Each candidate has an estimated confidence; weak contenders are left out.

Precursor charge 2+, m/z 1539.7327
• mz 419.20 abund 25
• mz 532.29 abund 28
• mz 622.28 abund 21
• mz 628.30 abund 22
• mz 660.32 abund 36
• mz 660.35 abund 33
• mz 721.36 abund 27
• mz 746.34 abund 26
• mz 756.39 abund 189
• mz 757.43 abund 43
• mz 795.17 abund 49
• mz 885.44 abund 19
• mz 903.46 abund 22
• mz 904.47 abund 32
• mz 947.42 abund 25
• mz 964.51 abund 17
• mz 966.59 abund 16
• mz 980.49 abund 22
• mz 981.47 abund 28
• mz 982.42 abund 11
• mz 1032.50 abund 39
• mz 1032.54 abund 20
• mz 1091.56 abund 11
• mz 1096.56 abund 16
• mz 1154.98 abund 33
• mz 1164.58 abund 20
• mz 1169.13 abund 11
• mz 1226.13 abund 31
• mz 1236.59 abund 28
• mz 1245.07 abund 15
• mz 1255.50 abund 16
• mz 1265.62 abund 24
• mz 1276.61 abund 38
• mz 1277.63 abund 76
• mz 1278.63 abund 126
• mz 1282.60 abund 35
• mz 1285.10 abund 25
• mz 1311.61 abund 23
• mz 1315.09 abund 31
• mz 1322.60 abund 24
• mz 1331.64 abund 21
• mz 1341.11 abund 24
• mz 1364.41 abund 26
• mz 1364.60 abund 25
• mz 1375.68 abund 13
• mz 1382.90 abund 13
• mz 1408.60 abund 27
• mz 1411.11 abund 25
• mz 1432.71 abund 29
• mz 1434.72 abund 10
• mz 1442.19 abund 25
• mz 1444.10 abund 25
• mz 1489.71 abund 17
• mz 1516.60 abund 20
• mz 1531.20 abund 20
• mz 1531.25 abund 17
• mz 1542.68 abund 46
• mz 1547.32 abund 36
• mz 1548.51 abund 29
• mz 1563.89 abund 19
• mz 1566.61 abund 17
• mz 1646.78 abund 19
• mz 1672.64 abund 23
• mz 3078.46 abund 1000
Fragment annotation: 756.39: y7; 903.46: y8; 1032.50: y9; 1276.61: y11; 1375.68: y12; 1432.71: y13; 980.49: b9; 1646.78: b14; 885.44: y8-H2O; 622.28: b6-NH3; 721.36: b7-NH3; 1531.25: precursor-NH3++; 3078.46: precursor
Candidate sequences: {"DNNPVVVLENELM[Oxidation]YGVPFEFPPEAQSK": "fairly confident"}
Formula: C139H208N32O45S | Calculated monoisotopic mass: 3077.4692 Da | Bonds covered: 7 of 26 | Observed mass: 3077.451 Da | Residues whose order the peaks leave open: D1-E9, N10-Y14, P17-F18, P21-K27

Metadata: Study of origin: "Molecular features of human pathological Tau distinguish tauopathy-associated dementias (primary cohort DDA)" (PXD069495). Organism of origin: Homo sapiens. Conditions of this sample: material: cerebral cortex; clinical group: chronic traumatic encephalopathy; extract: sarkosyl-insoluble fraction. Protease used: trypsin. Instrument for these spectra: timsTOF Pro.